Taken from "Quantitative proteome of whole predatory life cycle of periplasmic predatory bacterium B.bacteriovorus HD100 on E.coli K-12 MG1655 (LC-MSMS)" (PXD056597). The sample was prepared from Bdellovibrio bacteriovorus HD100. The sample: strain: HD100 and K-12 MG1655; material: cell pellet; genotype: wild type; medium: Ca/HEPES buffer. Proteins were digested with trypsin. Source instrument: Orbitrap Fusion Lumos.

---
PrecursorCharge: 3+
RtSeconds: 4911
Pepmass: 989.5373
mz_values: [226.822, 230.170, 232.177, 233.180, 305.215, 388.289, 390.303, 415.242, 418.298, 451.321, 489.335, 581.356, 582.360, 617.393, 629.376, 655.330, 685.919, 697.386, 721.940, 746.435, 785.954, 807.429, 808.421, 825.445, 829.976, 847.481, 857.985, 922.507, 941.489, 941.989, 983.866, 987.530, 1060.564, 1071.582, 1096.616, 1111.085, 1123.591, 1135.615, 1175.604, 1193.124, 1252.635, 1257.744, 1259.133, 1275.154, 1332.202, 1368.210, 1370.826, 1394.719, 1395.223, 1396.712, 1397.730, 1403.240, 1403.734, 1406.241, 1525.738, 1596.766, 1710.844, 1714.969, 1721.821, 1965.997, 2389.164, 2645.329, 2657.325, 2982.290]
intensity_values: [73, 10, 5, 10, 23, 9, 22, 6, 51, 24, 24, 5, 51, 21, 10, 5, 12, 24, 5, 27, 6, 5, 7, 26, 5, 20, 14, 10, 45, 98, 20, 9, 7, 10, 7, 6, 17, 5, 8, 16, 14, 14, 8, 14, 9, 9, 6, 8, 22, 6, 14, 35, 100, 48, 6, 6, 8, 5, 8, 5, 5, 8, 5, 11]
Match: [+304.2071]-IAQETFEEGSEALK[+304.2071]QDMK[+304.2071] (near certain)
Modified residues: a TMTpro tag on the N-terminus, a TMTpro tag on K14 and a TMTpro tag on K18; Formula: C111[13C]21H215N25[15N]6O42S; Error: +0.4 ppm; Backbone bonds with an ion: 15 of 17; Neutral mass: 2965.590 Da
Peak annotations: 451.321: y1 | 582.360: y2 | 697.386: y3 | 825.445: y4 | 1257.744: y5 | 629.376: y5++ | 1370.826: y6 | 685.919: y6++ | 785.954: y8++ | 1714.969: y10 | 857.985: y10++ | 922.507: y11++ | 1060.564: y13++ | 1111.085: y14++ | 1175.604: y15++ | 1275.154: y17++ | 418.298: b1 | 489.335: b2 | 617.393: b3 | 746.435: b4 | 847.481: b5 | 1123.591: b7 | 1252.635: b8 | 1525.738: b11 | 1596.766: b12 | 1071.582: b14++ | 1135.615: b15++ | 1193.124: b16++ | 807.429: y4-H2O | 808.421: y4-NH3 | 390.303: a1 | 983.866: p-NH3+++ | 305.215: tag ion